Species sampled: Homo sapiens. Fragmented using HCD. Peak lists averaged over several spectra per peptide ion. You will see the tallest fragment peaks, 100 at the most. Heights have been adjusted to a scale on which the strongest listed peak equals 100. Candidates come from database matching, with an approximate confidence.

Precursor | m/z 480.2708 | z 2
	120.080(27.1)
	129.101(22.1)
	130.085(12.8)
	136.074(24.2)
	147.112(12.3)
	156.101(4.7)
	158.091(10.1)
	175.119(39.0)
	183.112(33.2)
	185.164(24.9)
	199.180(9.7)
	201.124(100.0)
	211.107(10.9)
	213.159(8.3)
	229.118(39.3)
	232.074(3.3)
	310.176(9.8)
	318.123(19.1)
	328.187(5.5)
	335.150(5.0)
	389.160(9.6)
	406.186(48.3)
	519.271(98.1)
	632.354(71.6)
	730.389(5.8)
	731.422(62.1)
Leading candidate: EVVILAC(+57.02)R
Chance of being right: 99%
Formula: C41H74N12O12S | Calculated monoisotopic mass: 958.5270 Da | Matched intensity: 79% | Protein's organism: Homo sapiens
Interpreted peaks:
| m/z | ion |
|---|---|
| 158.091 | y1-NH3 |
| 175.119 | y1 |
| 185.164 | internal-VI-CO |
| 201.124 | a2 |
| 211.107 | b2-H2O |
| 213.159 | internal-VI |
| 229.118 | b2 |
| 232.074 | internal-AC(+57.02) |
| 310.176 | b3-H2O |
| 318.123 | y2-NH3 |
| 328.187 | b3 |
| 335.150 | y2 |
| 389.160 | y3-NH3 |
| 406.186 | y3 |
| 519.271 | y4 |
| 632.354 | y5 |
| 731.422 | y6 |